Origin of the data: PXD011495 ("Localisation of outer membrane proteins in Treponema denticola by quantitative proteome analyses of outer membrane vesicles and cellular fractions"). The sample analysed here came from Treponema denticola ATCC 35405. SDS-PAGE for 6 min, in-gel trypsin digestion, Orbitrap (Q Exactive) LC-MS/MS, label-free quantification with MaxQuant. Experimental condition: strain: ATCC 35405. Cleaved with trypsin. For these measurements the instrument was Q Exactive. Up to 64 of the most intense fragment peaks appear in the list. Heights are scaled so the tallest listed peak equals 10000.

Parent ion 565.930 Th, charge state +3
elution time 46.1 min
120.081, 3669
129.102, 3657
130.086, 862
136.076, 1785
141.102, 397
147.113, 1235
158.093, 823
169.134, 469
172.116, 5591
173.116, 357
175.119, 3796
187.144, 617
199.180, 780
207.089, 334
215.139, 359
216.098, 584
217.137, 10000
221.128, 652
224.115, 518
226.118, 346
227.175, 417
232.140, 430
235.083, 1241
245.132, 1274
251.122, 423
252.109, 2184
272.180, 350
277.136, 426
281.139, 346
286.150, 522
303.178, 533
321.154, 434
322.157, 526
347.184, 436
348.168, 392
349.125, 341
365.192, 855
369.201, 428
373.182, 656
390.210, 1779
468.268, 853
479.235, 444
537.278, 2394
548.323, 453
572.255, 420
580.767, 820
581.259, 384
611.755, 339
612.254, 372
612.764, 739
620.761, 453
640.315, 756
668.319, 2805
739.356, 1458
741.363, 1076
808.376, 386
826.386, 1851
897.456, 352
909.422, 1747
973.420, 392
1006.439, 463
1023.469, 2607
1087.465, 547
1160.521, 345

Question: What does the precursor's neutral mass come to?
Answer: The neutral mass is 1694.768 Da, from (m/z − 1.00728) × 3.

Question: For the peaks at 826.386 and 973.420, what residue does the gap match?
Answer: For a gap of 147.034, the match is methionine (M) with oxidation, with residue mass 147.035.

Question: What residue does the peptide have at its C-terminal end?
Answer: R (arginine).

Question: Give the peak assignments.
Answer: a(2)+ 217.137; y(1)+ 175.119; imm(F) 120.081; y(5)+ 668.319; y(9)-CH4SO+ 1023.469; y(4)+ 537.278; internal-NH 252.109; y(7)+ 826.386; y(3)+ 390.210; y(8)-CH4SO+ 909.422; y(6)+ 739.356; b(2)+ 245.132; internal-INH 365.192; y(1)-NH3+ 158.093; y(10)-CH4SO++ 580.767; internal-II-CO 199.180; y(10)++ 612.764; y(3)-NH3+ 373.182; internal-SQ 216.098; y(9)+ 1087.465; y(2)+ 303.178; y(2)-NH3+ 286.150; internal-NH-CO 224.115; internal-INHN 479.235; internal-II 227.175; y(8)+ 973.420; y(7)-H2O+ 808.376; y(10)-CH4SO+ 1160.521

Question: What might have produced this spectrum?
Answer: MIINHNM[Oxidation]SAMFSQR
Confidence: confident
Other possibilities: none close

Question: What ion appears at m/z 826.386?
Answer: Peak m/z 826.386 -> y(7)+: the last 7 residues (SAMFSQR), charge 1+.

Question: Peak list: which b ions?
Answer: b2.